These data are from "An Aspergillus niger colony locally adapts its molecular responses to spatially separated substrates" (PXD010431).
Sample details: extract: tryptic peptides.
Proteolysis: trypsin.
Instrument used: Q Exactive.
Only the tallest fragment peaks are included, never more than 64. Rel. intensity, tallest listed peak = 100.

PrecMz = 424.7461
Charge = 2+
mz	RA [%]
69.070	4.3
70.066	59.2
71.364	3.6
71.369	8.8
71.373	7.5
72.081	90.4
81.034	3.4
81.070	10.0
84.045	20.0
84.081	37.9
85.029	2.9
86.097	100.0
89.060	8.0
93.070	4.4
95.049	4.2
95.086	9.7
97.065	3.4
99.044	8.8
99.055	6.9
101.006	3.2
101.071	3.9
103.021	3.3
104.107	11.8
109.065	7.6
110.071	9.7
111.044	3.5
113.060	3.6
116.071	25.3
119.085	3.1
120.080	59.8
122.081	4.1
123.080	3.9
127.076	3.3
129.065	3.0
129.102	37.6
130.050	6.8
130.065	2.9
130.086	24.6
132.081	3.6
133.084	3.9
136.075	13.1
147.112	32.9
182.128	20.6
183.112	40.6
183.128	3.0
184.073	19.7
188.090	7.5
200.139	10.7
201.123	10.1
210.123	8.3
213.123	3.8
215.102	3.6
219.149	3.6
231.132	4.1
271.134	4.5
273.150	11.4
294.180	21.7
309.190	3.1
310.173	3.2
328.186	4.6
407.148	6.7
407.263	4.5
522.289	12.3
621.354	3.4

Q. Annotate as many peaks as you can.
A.
- 147.112: y(1) +K
- 294.180: y(2) +F
- 407.263: y(3) +L
- 522.289: y(4) +D
- 621.354: y(5) +V
- 129.102: y(1)-H2O
- 130.086: y(1)-NH3
- 210.123: b(2)-H2O
- 309.190: b(3)-H2O
- 310.173: b(3)-NH3
- 101.071: a(1)
- 200.139: a(2)
- 215.102: int(VD)
- 328.186: int(VDL)
- 72.081: imm V
- 84.045: imm Q-NH3
- 84.081: imm K-NH3
- 86.097: imm L/I
- 120.080: imm F

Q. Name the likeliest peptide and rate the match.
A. QVVDLFK
Certainty: almost certain
Not ruled out: none close

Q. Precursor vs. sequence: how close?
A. Theoretical m/z 424.7475; mass error -3.2 ppm.